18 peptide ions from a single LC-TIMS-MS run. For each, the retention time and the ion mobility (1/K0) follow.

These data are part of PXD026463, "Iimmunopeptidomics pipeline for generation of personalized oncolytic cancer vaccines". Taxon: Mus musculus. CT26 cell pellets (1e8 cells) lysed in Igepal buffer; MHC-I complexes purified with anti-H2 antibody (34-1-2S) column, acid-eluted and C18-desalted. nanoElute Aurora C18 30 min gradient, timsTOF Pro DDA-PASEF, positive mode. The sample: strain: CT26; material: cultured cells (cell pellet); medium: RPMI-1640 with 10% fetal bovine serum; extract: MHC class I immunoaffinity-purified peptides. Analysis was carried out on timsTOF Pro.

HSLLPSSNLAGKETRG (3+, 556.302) RT 12.5 min; 1/K0 = 0.902
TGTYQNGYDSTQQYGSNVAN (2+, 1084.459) RT 15.8 min; 1/K0 = 1.189
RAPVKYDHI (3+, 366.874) RT 9.1 min; 1/K0 = 0.758
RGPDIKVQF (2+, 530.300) RT 16.5 min; 1/K0 = 0.873
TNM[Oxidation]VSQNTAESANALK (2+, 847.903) RT 12.0 min; 1/K0 = 1.099
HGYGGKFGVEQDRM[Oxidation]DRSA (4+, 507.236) RT 9.7 min; 1/K0 = 0.838
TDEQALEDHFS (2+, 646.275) RT 17.1 min; 1/K0 = 0.938
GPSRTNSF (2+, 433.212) RT 9.0 min; 1/K0 = 0.774
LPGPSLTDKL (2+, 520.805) RT 19.9 min; 1/K0 = 0.868
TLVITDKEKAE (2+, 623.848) RT 11.4 min; 1/K0 = 0.969
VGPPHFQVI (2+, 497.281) RT 20.9 min; 1/K0 = 0.849
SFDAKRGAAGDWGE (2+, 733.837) RT 13.6 min; 1/K0 = 1.033
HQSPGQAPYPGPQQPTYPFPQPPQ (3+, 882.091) RT 21.4 min; 1/K0 = 0.992
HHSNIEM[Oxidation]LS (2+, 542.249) RT 3.9 min; 1/K0 = 0.857
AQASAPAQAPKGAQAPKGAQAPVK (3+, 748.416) RT 10.5 min; 1/K0 = 1.039
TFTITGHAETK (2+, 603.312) RT 11.3 min; 1/K0 = 0.973
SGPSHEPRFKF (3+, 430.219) RT 11.8 min; 1/K0 = 0.780
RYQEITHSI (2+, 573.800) RT 11.6 min; 1/K0 = 0.922